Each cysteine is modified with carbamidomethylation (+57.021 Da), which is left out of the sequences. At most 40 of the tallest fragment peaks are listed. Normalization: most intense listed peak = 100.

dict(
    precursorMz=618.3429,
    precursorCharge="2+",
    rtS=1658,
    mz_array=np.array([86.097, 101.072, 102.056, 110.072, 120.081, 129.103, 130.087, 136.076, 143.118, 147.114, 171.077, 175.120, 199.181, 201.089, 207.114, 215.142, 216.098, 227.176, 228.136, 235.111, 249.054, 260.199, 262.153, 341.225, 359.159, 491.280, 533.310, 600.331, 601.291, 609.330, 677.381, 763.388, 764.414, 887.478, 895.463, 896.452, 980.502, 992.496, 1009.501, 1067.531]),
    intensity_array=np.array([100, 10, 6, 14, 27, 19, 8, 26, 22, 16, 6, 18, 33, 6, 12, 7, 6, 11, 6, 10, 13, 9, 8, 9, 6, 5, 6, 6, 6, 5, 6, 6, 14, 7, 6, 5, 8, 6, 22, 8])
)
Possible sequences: {"IINMSSVASSVK": 0.99}
PTMs: none
Formula: C52H94N14O18S
Calculated mass: 1234.6591 Da
Error: +9.8 ppm
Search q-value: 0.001
Protein match: Dehydrogenase/reductase SDR family member 6 (BDH2, Q9BUT1)
Residues: 128-139
Organism: Homo sapiens
Order not fixed by the main ion series: S6-V7, A8-V11
Ions assigned:
86.097  imm L/I
129.103  y1-H2O
130.087  y1-NH3
147.114  y1
199.181  a2
227.176  b2
228.136  int(IN)
491.280  y5
609.330  p-H2O^2
677.381  y7
764.414  y8
895.463  y9
1009.501  y10

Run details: Organism: Homo sapiens. Conditions of this sample: material: kidney biopsy, formalin-fixed paraffin-embedded; clinical group: focal segmental glomerulosclerosis (children). Proteins were digested with trypsin. The measurements used Q Exactive HF as the mass spectrometer and HCD for fragmentation.